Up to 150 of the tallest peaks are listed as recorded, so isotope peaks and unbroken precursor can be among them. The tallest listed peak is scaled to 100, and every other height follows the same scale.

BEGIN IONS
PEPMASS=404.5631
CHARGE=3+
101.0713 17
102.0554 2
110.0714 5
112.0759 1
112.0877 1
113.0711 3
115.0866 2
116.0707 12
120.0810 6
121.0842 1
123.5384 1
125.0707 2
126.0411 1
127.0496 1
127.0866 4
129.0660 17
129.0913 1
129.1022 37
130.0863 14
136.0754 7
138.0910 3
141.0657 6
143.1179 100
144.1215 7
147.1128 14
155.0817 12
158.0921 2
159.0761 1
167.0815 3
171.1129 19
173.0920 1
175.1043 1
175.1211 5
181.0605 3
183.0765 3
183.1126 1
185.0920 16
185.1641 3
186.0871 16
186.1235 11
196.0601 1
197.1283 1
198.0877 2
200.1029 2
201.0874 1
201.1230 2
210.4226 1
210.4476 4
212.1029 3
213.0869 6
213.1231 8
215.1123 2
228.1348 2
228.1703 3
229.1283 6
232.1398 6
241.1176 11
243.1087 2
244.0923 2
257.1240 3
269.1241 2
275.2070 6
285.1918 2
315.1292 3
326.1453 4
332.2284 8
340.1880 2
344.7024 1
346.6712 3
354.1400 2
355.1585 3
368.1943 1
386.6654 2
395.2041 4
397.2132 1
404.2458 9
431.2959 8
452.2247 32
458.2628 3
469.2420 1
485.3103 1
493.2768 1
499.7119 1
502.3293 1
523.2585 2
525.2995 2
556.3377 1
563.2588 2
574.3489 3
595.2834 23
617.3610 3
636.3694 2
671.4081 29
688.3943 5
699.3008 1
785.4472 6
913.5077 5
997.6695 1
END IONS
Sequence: GLGAGANPE(me)VGKK
Assignment confidence: 90%
Modifications: methylation on E9 | Chemical formula: C52H90N16O17 | Calculated mass: 1210.6670 Da | Share of listed intensity explained: 48% | Backbone bonds with an ion: 10 of 12 | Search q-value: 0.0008 | Protein's organism: Bacillus subtilis | Residues whose order the peaks leave open: G1-L2, G5-A6
Assignments: 143.12 a2, 129.10 y1-18, 671.41 y6, 171.11 b2, 186.09 int. GAG, 147.11 y1, 130.09 y1-17, 431.30 y4, 332.23 y3, 144.12 a2 iso1, 785.45 y7, 275.21 y2, 913.51 y9, 355.16 int. NPE(me), 257.12 int. GAGA, 574.35 y5, 243.11 int. GAN, 228.13 b3, 200.10 int. AGA, 340.19 int. PE(me)V, 525.30 int. PE(me)VGK, 285.19 int. VGK, 523.26 b7-18, 556.34 y5-18

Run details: The material is from Bacillus subtilis subsp. subtilis str. 168. Protein digestion was performed with trypsin. Note that the instrument was Q Exactive.